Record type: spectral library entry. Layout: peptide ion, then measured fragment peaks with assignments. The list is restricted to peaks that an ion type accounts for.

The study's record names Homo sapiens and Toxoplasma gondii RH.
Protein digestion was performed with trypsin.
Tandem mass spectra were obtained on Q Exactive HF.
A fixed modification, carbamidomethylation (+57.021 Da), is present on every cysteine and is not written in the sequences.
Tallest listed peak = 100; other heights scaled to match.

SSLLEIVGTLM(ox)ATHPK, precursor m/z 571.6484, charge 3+
173.128 2% (int SL-CO);
185.166 2% (int IV-CO);
197.129 1% (int TL-H2O);
199.181 6% (int LL-CO);
201.124 2% (int SL);
213.160 1% (int IV);
215.139 8% (int TL);
226.155 1% (y2-H2O);
227.176 4% (int LL);
240.135 1% (int VGT-H2O);
243.134 14% (int LE);
244.165 7% (y2);
258.146 1% (int VGT);
270.146 12% (b3-H2O);
288.155 4% (b3);
356.218 10% (int LLE);
381.224 7% (y3);
401.239 2% (b4);
457.188 2% (int M(ox)ATH);
482.272 7% (y4);
486.256 4% (y9++);
535.789 8% (y10++);
553.311 18% (y5);
636.349 14% (y6-CH4SO);
700.348 32% (y6);
749.430 13% (y7-CH4SO);
813.426 18% (y7);
850.478 5% (y8-CH4SO);
907.503 61% (y9-CH4SO);
914.472 20% (y8);
953.483 11% (y9-H2O);
971.499 100% (y9);
1006.568 29% (y10-CH4SO);
1052.559 9% (y10-H2O);
1070.568 50% (y10);
1183.644 18% (y11)
Confidence in the match: 99%

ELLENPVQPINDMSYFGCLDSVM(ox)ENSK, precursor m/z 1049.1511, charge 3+
120.081 4% (imm(F));
129.103 2% (y1-H2O);
136.076 5% (imm(Y));
147.113 2% (y1);
215.140 3% (a2);
243.134 7% (b2);
311.173 2% (int NPV);
325.188 12% (int PVQ);
338.208 2% (b3-H2O);
343.162 2% (int IND);
348.190 4% (y3);
356.220 3% (b3);
357.176 4% (int LEN);
361.118 2% (int NDM);
365.129 3% (int FGC);
440.215 28% (int ENPV);
454.228 5% (int LENP);
477.231 11% (y4);
560.264 13% (y5-CH4SO);
582.286 9% (b5-NH3);
599.303 13% (b5);
624.268 30% (y5);
658.288 6% (int PINDMS);
696.349 6% (b6);
723.323 10% (y6);
778.398 12% (b7-NH3);
810.365 34% (y7);
861.391 17% (y8-CH4SO);
923.470 65% (b8);
925.392 51% (y8);
1038.484 19% (y9);
1134.515 20% (y10-CH4SO);
1191.527 67% (y11-CH4SO);
1198.521 28% (y10);
1255.531 100% (y11);
1402.590 47% (y12)
Confidence in the match: 99%

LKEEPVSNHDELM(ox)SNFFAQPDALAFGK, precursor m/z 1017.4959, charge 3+
120.081 1% (imm(F));
129.103 5% (y1-H2O);
147.113 1% (y1);
204.134 2% (y2);
213.088 1% (int PD);
242.187 2% (b2);
284.124 3% (int PDA);
351.204 7% (y3);
353.220 2% (b3-H2O);
371.230 3% (b3);
387.191 2% (int KEE);
397.210 3% (int PDAL);
422.239 9% (y4);
455.215 1% (int EEPV);
468.245 3% (int PDALA);
500.274 5% (b4);
535.325 4% (y5);
606.362 13% (y6);
615.312 6% (int PDALAF);
639.802 8% (b11++);
650.286 3% (int PVSNHD);
761.350 4% (b13-NH3++);
800.422 3% (y8-H2O);
818.444 100% (y8);
861.396 13% (b15-H2O++);
870.398 22% (b15++);
929.470 20% (y9-NH3);
943.931 26% (b16++);
1052.981 8% (b18++);
1149.552 12% (b10);
1164.608 43% (y11);
1278.614 16% (b11)
Confidence in the match: 99%